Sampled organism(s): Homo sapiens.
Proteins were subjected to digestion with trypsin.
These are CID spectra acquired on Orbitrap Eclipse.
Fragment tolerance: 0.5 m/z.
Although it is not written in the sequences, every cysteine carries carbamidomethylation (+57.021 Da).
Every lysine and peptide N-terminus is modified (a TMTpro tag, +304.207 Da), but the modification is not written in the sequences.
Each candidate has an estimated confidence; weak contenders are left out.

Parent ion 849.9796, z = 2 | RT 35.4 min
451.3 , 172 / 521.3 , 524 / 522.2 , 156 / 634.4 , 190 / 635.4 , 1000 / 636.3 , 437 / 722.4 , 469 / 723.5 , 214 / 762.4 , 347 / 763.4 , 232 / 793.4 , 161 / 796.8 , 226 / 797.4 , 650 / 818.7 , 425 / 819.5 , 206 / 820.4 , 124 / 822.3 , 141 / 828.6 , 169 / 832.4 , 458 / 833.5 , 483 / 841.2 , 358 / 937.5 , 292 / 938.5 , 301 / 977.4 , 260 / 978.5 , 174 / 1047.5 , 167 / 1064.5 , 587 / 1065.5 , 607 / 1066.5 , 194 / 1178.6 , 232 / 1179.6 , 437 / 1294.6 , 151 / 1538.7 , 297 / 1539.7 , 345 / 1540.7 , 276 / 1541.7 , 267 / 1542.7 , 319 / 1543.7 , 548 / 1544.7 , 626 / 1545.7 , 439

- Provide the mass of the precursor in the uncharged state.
  With 1.00728 as the proton mass, (m/z − 1.00728) × 2 = 1697.945 Da.

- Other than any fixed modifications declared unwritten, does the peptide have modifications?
  No modification to report.

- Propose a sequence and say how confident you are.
  TDLQGSASPSK
Confidence in the match: 0.99

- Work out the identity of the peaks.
  451.3 -> y1+; 635.4 -> y3+; 722.4 -> y4+; 793.4 -> y5+; 937.5 -> y7+; 1065.5 -> y8+; 1178.6 -> y9+; 521.3 -> b2+; 634.4 -> b3+; 762.4 -> b4+; 819.5 -> b5+; 977.4 -> b7+; 1064.5 -> b8+; 1047.5 -> b8-NH3+; 841.2 -> precursor-H2O++; 522.2 -> b2+ 13C; 636.3 -> y3+ 13C; 723.5 -> y4+ 13C; 820.4 -> b5+ 13C; 978.5 -> b7+ 13C; 1066.5 -> y8+ 13C

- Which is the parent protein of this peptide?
  Phosphofurin acidic cluster sorting protein 1 (PACS1, Q6VY07), residues 488 to 498.

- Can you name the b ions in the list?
  b2, b3, b4, b5, b7 and b8.

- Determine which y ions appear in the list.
  y1, y3, y4, y5, y7, y8 and y9.